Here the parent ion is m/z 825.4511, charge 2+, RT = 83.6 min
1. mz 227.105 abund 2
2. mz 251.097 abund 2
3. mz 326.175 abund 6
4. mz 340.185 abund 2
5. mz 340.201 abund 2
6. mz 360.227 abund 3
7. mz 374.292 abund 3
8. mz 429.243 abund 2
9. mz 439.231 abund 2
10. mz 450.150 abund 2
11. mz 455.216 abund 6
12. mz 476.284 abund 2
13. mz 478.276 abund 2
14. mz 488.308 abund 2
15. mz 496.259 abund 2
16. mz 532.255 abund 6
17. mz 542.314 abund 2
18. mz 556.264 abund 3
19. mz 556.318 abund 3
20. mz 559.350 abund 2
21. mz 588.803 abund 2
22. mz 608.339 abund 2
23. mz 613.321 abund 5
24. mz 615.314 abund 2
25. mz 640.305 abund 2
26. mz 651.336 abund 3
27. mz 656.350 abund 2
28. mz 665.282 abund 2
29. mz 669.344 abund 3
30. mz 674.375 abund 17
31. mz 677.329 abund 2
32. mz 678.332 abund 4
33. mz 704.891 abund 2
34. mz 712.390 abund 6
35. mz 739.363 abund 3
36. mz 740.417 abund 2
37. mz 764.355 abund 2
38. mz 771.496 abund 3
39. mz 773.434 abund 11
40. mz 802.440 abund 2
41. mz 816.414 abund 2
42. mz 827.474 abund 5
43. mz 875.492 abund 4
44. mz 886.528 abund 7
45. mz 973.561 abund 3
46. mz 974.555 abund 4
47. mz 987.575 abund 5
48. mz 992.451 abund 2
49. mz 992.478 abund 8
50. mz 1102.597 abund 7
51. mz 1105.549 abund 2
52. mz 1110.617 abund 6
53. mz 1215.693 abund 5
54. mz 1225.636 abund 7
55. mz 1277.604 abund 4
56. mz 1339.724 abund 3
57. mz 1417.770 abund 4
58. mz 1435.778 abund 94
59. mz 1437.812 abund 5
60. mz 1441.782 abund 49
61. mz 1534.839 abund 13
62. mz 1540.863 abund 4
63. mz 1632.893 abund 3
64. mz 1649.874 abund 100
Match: DVPIDHSDLVADLLK (very high, 99%)
Modifications: none; Monoisotopic mass: 1648.8672 Da; Error: +12.4 ppm; Share of listed intensity explained: 56%; Bond coverage: 11 of 14; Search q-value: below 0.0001; Protein: CLIP-associating protein 1 (CLASP1, Q7Z460); Protein's organism: Homo sapiens; Neutral mass: 1648.888 Da; Stretches of unproven order: P3-I4, L13-K15
Annotation:
1649.874 → parent
1435.778 → y13
1534.839 → y14
992.478 → b9
886.528 → y8
1225.636 → y11
1110.617 → y10
613.321 → y11 2+
1277.604 → b12
1417.770 → y13-H2O
973.561 → y9
771.496 → y7
764.355 → b7
488.308 → y4
542.314 → y5-NH3
559.350 → y5
478.276 → y9-H2O 2+
677.329 → b6

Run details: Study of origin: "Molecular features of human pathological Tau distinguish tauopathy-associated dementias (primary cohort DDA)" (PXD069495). In terms of species, the sample is from Homo sapiens. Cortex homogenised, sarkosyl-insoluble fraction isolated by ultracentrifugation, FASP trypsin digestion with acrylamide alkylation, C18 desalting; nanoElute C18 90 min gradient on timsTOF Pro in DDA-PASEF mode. Sample conditions: material: cerebral cortex; clinical group: chronic traumatic encephalopathy; extract: sarkosyl-insoluble fraction. Proteolytic enzyme: trypsin. Source instrument: timsTOF Pro.